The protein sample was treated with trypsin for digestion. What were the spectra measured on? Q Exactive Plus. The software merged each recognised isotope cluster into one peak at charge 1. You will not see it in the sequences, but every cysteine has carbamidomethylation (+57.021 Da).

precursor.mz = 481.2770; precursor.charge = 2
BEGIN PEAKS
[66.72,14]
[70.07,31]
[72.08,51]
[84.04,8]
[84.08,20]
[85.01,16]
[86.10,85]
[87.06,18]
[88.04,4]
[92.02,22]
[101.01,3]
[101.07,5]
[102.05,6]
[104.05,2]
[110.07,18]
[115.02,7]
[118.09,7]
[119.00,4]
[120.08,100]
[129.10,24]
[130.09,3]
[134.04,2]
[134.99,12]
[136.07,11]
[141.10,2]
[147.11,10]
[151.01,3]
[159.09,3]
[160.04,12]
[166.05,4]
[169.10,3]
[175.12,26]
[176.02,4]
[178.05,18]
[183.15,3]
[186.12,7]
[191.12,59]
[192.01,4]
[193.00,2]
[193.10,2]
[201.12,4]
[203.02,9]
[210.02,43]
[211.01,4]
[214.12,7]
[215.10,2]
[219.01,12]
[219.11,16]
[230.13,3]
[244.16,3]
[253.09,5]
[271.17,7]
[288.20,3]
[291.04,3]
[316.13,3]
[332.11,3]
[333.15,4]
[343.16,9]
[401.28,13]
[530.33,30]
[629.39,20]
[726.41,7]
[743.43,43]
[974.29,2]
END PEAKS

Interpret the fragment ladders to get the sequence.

The precursor m/z of 481.2770 at charge 2+ translates to a neutral mass of 960.539 Da.

We read the y series from the C-terminus, starting from water plus a proton (19.018):
y1 175.12: +156.10 = R
y2 288.20: +113.08 = L/I
y3 401.28: +113.08 = L/I
y4 530.33: +129.05 = E
y5 629.39: +99.06 = V
y6 743.43: +114.04 = N
Remainder from the last y ion to MH+: 218.12 = a gap that fits A + F (order open)

b series read N-terminus first; origin at a proton (1.007):
b2 219.11: +218.10 = a gap that fits A + F (order open)
b3 333.15: +114.04 = N

The steps fix [218.10]NVELLR, where a mass stands for residues that they leave open. Leu and Ile weigh the same, so both are written L.

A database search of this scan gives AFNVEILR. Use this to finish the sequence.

- AF: calculated 218.106, observed 218.10
Calculated mass 960.539 Da; observed 960.539 Da.

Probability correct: 99%
Peak assignments: y1 (175.12), y2 (288.20), y3 (401.28), y4 (530.33), y5 (629.39), y6 (743.43), b2 (219.11), b3 (333.15), y2-NH3 (271.17), y6-NH3 (726.41), b3-NH3 (316.13), a2 (191.12), NV-CO internal (186.12), NV internal (214.12), NVE internal (343.16), Imm-V (72.08), Imm-E-H2O (84.04), Imm-L/I (86.10), Imm-N (87.06), Imm-E (102.05), Imm-F (120.08)